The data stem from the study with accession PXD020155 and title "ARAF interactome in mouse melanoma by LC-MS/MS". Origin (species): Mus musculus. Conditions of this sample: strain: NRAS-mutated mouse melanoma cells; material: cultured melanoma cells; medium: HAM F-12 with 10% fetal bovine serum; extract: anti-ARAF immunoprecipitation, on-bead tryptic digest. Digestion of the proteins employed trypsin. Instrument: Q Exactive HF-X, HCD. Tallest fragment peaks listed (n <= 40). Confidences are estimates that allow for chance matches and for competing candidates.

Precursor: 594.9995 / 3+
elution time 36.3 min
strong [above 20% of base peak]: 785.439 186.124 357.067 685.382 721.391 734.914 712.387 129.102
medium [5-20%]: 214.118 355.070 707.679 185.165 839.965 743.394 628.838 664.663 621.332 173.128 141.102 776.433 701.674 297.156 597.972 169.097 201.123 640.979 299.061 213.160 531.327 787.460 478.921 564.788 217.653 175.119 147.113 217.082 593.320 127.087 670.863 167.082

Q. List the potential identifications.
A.
1) NVTVLAATNRPDRIDK 0.99

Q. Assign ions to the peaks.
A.
| m/z | ion |
|---|---|
| 147.113 | y1 |
| 531.327 | y4 |
| 593.320 | y10^2+ |
| 628.838 | y11^2+ |
| 685.382 | y12^2+ |
| 734.914 | y13^2+ |
| 785.439 | y14^2+ |
| 214.118 | b2 |
| 129.102 | y1-18 |
| 776.433 | y14-18^2+ |
| 297.156 | b3-18 |
| 186.124 | a2 |
| 173.128 | internal VT-28 |
| 185.165 | internal VL-28 |
| 201.123 | internal VT |
| 213.160 | internal VL |

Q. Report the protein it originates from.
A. ATPase family gene 2 protein homolog A (Afg2a, Q3UMC0), residues 765 to 780.

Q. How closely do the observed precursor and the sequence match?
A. Calculated m/z: 594.9989; error: +1.1 ppm.